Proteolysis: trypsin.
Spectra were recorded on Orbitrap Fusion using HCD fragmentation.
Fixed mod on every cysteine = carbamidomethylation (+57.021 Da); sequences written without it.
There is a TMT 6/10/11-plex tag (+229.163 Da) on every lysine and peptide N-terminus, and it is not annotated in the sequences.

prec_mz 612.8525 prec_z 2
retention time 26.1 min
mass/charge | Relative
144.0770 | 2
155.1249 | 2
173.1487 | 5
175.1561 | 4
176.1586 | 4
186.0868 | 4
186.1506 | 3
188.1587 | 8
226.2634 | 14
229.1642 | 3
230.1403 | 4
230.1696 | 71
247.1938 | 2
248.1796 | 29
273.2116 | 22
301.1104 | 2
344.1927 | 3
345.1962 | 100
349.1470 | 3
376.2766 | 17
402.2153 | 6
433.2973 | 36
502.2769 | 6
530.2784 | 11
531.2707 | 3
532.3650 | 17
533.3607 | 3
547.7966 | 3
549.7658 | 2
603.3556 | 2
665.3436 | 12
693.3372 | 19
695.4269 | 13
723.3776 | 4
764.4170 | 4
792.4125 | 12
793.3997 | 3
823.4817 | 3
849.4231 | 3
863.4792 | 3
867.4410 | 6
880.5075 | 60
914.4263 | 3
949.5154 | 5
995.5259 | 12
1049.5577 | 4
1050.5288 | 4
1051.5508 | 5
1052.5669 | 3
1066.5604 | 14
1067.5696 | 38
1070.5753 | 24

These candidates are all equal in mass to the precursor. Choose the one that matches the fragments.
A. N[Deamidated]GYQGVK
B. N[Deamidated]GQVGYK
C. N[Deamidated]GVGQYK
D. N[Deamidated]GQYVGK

The peptide is N[Deamidated]GQYVGK (D).

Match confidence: high
Annotation: 186.0868: int(GQ) | 230.1696: tag ion | 345.1962: b1 | 349.1470: int(GQY) | 376.2766: y1 | 402.2153: b2 | 433.2973: y2 | 502.2769: a3 | 530.2784: b3 | 532.3650: y3 | 665.3436: a4 | 693.3372: b4 | 695.4269: y4 | 764.4170: a5 | 792.4125: b5 | 823.4817: y5 | 849.4231: b6 | 863.4792: y6-NH3 | 880.5075: y6